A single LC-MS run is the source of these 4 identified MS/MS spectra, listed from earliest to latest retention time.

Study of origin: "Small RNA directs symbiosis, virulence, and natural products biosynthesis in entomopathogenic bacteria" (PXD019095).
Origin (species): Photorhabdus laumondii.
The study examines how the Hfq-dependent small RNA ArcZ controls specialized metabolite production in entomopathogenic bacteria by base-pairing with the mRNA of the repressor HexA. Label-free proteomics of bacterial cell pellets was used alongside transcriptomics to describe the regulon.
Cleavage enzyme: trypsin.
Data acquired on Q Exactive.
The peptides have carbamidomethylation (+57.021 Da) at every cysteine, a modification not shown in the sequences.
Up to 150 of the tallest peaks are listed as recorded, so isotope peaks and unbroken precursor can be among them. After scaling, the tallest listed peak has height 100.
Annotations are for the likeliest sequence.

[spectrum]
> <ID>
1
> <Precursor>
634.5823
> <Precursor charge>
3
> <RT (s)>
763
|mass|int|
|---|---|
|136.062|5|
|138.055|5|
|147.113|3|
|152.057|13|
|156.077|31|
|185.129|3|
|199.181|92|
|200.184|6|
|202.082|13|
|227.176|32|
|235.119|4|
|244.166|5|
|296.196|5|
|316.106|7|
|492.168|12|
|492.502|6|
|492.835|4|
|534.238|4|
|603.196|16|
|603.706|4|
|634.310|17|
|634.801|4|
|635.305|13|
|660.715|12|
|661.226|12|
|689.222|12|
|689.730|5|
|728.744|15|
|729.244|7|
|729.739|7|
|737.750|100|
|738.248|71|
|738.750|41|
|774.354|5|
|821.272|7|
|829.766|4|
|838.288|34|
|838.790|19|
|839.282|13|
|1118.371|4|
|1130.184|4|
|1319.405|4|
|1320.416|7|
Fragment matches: 156.077 y1, 316.106 y2, 661.226 y6, 821.272 y7, 1118.371 y9, 603.196 y10 2+, 1320.416 y11, 660.715 y11 2+, 689.222 y12 2+, 737.750 y13 2+, 838.288 y15 2+, 227.176 b2, 728.744 y13-H2O 2+, 829.766 y15-NH3 2+, 296.196 b3-H2O, 199.181 a2, 202.082 internal-SN, 200.184 a2 M+1, 603.706 y10 2+ M+1, 689.730 y12 2+ M+1, 729.244 y13-H2O 2+ M+1, 729.739 y13-H2O 2+ M+2, 738.248 y13 2+ M+1, 738.750 y13 2+ M+2, 838.790 y15 2+ M+1, 839.282 y15 2+ M+2
Peptide: LISNPGN[Deamidated]SCHCSSGNCH
Chance of being right: 0.90
PTMs: deamidation on N7
Matched intensity: 84%
Taxon: Photorhabdus laumondii
Observed mass: 1900.725 Da

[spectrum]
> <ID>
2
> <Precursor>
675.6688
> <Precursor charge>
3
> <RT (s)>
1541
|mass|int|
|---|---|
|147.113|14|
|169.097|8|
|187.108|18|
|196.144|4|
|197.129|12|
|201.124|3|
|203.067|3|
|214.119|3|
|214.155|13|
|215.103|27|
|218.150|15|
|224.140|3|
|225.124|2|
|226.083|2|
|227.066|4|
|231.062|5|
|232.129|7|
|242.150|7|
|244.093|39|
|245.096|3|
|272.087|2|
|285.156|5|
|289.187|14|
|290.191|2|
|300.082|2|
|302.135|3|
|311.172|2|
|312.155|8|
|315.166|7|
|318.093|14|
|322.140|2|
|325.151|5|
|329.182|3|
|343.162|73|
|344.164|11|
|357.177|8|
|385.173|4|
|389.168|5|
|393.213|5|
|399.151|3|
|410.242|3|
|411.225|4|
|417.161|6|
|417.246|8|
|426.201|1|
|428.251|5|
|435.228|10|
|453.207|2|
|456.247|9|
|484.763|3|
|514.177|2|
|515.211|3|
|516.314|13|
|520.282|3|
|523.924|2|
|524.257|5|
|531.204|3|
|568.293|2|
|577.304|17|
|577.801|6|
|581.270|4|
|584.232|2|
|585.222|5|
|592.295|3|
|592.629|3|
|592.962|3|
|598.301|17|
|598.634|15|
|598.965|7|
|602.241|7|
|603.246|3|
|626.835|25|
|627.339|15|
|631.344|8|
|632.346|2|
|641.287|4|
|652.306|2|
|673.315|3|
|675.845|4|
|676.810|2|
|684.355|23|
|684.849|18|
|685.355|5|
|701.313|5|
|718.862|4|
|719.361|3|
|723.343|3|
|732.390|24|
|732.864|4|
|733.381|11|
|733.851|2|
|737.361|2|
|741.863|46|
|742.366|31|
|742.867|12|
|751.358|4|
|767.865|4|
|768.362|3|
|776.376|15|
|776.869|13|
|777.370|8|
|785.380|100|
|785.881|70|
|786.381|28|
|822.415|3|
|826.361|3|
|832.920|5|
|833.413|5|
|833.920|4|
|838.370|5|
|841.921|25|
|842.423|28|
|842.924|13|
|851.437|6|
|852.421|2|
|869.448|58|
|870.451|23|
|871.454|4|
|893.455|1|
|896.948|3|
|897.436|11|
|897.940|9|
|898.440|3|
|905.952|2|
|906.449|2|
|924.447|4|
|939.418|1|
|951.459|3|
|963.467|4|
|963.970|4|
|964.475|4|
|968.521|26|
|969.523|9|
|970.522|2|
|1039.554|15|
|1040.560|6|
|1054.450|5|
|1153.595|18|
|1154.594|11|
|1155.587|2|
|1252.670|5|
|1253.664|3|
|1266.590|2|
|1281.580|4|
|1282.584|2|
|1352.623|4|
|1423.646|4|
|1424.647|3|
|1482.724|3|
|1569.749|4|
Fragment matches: 147.113 y1, 218.150 y2, 289.187 y3, 417.246 y4, 516.314 y5, 631.344 y6, 732.390 y7, 869.448 y8, 435.228 y8 2+, 968.521 y9, 484.763 y9 2+, 1039.554 y10, 520.282 y10 2+, 1153.595 y11, 577.304 y11 2+, 1252.670 y12, 626.835 y12 2+, 684.355 y13 2+, 1482.724 y14, 741.863 y14 2+, 1569.749 y15, 785.380 y15 2+, 841.921 y16 2+, 905.952 y17 2+, 963.467 y18 2+, 215.103 b2, 343.162 b3, 456.247 b4, 201.124 y2-NH3, 851.437 y8-H2O, 852.421 y8-NH3, 568.293 y11-H2O 2+, 732.864 y14-H2O 2+, 776.376 y15-H2O 2+, 832.920 y16-H2O 2+, 896.948 y17-H2O 2+, 897.436 y17-NH3 2+, 325.151 b3-H2O, 187.108 a2, 315.166 a3, 428.251 a4, 203.067 internal-SN[Deamidated], 214.119 internal-VN, 214.155 internal-QL-CO, 231.062 internal-N[Deamidated]D, 242.150 internal-QL, 244.093 internal-DQ, 285.156 internal-VNA, 300.082 internal-SN[Deamidated]D-H2O, 311.172 internal-QLS-H2O, 318.093 internal-SN[Deamidated]D, 329.182 internal-QLS, 357.177 internal-DQL, 417.161 internal-SN[Deamidated]DV, 453.207 internal-VHTD, 245.096 internal-DQ M+1, 290.191 y3 M+1, 344.164 b3 M+1, 577.801 y11 2+ M+1, 627.339 y12 2+ M+1, 632.346 y6 M+1, 684.849 y13 2+ M+1, 685.355 y13 2+ M+2, 733.381 y7 M+1, 742.366 y14 2+ M+1, 742.867 y14 2+ M+2, 776.869 y15-H2O 2+ M+1, 777.370 y15-H2O 2+ M+2, 785.881 y15 2+ M+1, 786.381 y15 2+ M+2, 833.413 y16-H2O 2+ M+1, 833.920 y16-H2O 2+ M+2, 842.423 y16 2+ M+1, 842.924 y16 2+ M+2, 870.451 y8 M+1, 871.454 y8 M+2, 897.940 y17-NH3 2+ M+1, 898.440 y17-NH3 2+ M+2, 906.449 y17 2+ M+1, 963.970 y18 2+ M+1, 964.475 y18 2+ M+2, 969.523 y9 M+1, 970.522 y9 M+2, 1040.560 y10 M+1, 1154.594 y11 M+1, 1155.587 y11 M+2, 1253.664 y12 M+1
Peptide: VDQLSN[Deamidated]DVNAVHTDVQAAK
Chance of being right: 0.98
PTMs: deamidation on N6
Matched intensity: 82%
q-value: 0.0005
Taxon: Photorhabdus laumondii
Observed mass: 2023.985 Da

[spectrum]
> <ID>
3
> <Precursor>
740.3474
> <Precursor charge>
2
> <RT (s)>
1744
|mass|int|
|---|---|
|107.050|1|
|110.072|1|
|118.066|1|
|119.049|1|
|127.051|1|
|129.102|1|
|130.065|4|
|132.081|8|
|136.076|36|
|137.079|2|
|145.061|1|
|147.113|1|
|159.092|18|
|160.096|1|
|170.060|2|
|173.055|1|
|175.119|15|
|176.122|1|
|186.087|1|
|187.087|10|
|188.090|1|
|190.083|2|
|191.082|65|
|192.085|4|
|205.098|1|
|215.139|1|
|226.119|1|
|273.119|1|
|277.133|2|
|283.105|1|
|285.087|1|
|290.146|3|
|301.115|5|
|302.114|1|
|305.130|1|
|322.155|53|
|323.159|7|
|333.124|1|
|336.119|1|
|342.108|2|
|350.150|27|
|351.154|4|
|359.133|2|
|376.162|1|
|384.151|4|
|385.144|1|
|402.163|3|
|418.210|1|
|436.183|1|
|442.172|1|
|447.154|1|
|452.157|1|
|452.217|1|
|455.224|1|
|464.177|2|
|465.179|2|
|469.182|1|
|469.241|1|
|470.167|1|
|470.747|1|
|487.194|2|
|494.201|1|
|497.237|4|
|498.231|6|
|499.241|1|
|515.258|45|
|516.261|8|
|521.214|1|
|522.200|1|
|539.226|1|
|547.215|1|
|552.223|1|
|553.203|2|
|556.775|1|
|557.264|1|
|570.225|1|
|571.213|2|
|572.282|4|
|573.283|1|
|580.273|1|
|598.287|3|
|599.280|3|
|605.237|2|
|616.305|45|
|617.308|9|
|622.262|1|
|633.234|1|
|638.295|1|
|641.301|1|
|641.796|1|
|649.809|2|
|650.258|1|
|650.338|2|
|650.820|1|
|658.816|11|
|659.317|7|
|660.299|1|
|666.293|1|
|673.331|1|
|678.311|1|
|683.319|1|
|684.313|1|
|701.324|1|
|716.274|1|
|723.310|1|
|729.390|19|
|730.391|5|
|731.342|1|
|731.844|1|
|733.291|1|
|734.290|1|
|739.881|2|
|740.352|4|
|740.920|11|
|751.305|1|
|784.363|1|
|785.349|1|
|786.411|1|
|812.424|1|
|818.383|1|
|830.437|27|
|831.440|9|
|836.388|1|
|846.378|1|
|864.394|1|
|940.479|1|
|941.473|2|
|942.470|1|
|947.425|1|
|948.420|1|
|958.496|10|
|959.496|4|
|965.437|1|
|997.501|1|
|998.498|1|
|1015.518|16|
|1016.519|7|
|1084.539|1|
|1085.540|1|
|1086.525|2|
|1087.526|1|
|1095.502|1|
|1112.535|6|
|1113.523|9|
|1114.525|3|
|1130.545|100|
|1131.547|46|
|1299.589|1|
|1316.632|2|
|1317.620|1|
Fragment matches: 175.119 y1, 290.146 y2, 418.210 y3, 515.258 y4, 616.305 y5, 729.390 y6, 830.437 y7, 958.496 y8, 1015.518 y9, 1130.545 y10, 1316.632 y11, 658.816 y11 2+, 350.150 b2, 465.179 b3, 522.200 b4, 650.258 b5, 751.305 b6, 864.394 b7, 965.437 b8, 273.119 y2-NH3, 498.231 y4-NH3, 599.280 y5-NH3, 812.424 y7-H2O, 940.479 y8-H2O, 941.473 y8-NH3, 470.747 y8-H2O 2+, 997.501 y9-H2O, 998.498 y9-NH3, 1112.535 y10-H2O, 1113.523 y10-NH3, 556.775 y10-H2O 2+, 557.264 y10-NH3 2+, 1299.589 y11-NH3, 649.809 y11-H2O 2+, 633.234 b5-NH3, 733.291 b6-H2O, 846.378 b7-H2O, 947.425 b8-H2O, 322.155 a2, 494.201 a4, 622.262 a5, 723.310 a6, 836.388 a7, 731.342 precursor-H2O 2+, 740.352 precursor 2+, 145.061 internal-N[Deamidated]G-CO, 173.055 internal-N[Deamidated]G, 186.087 internal-GQ, 215.139 internal-TI, 226.119 internal-PQ, 301.115 internal-N[Deamidated]GQ, 302.114 internal-WN[Deamidated], 359.133 internal-WN[Deamidated]G, 402.163 internal-N[Deamidated]GQT, 487.194 internal-WN[Deamidated]GQ, 136.076 immonium Y, 159.092 immonium W, 137.079 immonium Y M+1, 160.096 immonium W M+1, 176.122 y1 M+1, 323.159 a2 M+1, 351.154 b2 M+1, 499.241 y4-NH3 M+1, 516.261 y4 M+1, 617.308 y5 M+1, 659.317 y11 2+ M+1, 730.391 y6 M+1, 731.844 precursor-H2O 2+ M+1, 734.290 b6-H2O M+1, 831.440 y7 M+1, 942.470 y8-NH3 M+1, 948.420 b8-H2O M+1, 959.496 y8 M+1, 1016.519 y9 M+1, 1114.525 y10-NH3 M+1, 1131.547 y10 M+1, 1317.620 y11 M+1
Peptide: YWN[Deamidated]GQTITPQDR
Chance of being right: 0.99
PTMs: deamidation on N3
Matched intensity: 77%
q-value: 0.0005
Taxon: Photorhabdus laumondii
Observed mass: 1478.680 Da

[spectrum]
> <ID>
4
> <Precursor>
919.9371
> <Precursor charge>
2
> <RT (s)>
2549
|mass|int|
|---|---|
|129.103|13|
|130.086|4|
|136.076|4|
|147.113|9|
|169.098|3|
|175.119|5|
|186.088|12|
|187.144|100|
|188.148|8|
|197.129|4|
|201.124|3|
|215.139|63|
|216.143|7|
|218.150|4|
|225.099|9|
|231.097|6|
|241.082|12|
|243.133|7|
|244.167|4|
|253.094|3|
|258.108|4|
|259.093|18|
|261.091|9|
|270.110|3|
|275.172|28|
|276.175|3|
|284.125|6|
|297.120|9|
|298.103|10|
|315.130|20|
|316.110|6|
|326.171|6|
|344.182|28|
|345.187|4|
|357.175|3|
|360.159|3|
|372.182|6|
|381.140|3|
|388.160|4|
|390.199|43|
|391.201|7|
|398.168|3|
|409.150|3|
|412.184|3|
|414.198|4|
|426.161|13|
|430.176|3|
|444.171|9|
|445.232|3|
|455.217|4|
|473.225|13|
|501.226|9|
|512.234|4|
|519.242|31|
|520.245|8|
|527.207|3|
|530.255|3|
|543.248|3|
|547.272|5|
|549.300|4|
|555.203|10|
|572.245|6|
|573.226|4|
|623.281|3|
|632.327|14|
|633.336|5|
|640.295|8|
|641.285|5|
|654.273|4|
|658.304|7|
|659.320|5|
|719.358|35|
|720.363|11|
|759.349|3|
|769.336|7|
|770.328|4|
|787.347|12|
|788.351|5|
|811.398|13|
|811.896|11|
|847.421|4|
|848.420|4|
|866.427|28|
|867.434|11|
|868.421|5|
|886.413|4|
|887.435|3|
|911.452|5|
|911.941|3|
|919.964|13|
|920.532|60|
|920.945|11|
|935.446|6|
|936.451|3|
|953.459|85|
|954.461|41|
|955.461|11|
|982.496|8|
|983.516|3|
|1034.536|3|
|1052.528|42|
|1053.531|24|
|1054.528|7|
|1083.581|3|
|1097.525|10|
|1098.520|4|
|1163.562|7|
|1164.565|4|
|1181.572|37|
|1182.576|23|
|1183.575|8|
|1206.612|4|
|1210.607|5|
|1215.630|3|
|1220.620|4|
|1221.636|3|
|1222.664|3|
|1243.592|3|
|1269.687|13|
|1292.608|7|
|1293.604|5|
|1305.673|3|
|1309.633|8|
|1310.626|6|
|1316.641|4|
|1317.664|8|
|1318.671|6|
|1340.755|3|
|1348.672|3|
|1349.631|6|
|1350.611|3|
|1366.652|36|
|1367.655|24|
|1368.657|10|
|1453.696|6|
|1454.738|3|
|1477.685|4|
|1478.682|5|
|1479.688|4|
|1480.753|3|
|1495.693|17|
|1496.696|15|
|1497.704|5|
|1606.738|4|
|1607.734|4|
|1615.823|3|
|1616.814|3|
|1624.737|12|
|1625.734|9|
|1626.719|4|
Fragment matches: 147.113 y1, 218.150 y2, 275.172 y3, 390.199 y4, 519.242 y5, 632.327 y6, 719.358 y7, 866.427 y8, 953.459 y9, 1052.528 y10, 1181.572 y11, 1309.633 y12, 1366.652 y13, 1495.693 y14, 1624.737 y15, 215.139 b2, 344.182 b3, 473.225 b4, 658.304 b6, 787.347 b7, 886.413 b8, 129.103 y1-H2O, 130.086 y1-NH3, 201.124 y2-NH3, 372.182 y4-H2O, 501.226 y5-H2O, 935.446 y9-H2O, 1163.562 y11-H2O, 1292.608 y12-NH3, 1349.631 y13-NH3, 1477.685 y14-H2O, 1606.738 y15-H2O, 197.129 b2-H2O, 326.171 b3-H2O, 455.217 b4-H2O, 512.234 b5-H2O, 640.295 b6-H2O, 641.285 b6-NH3, 769.336 b7-H2O, 770.328 b7-NH3, 187.144 a2, 445.232 a4, 759.349 a7, 186.088 internal-GQ, 231.097 internal-EE-CO, 241.082 internal-EE-H2O, 243.133 internal-LE, 258.108 internal-QE, 259.093 internal-EE, 297.120 internal-EGQ-H2O, 298.103 internal-EEG-H2O, 315.130 internal-EGQ, 316.110 internal-EEG, 357.175 internal-QEV, 414.198 internal-GQEV, 444.171 internal-EEGQ, 188.148 a2 M+1, 216.143 b2 M+1, 276.175 y3 M+1, 345.187 b3 M+1, 391.201 y4 M+1, 520.245 y5 M+1, 633.336 y6 M+1, 720.363 y7 M+1, 788.351 b7 M+1, 867.434 y8 M+1, 936.451 y9-H2O M+1, 954.461 y9 M+1, 955.461 y9 M+2, 1053.531 y10 M+1, 1054.528 y10 M+2, 1164.565 y11-H2O M+1, 1182.576 y11 M+1, 1183.575 y11 M+2, 1293.604 y12-NH3 M+1, 1310.626 y12 M+1, 1367.655 y13 M+1, 1368.657 y13 M+2, 1478.682 y14-H2O M+1, 1479.688 y14-H2O M+2, 1496.696 y14 M+1, 1497.704 y14 M+2, 1607.734 y15-H2O M+1, 1625.734 y15 M+1, 1626.719 y15 M+2
Peptide: TLEEGQEVSFSIEN[Deamidated]GAK
Chance of being right: 0.99
PTMs: deamidation on N14
Matched intensity: 75%
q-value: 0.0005
Taxon: Photorhabdus laumondii
Observed mass: 1837.860 Da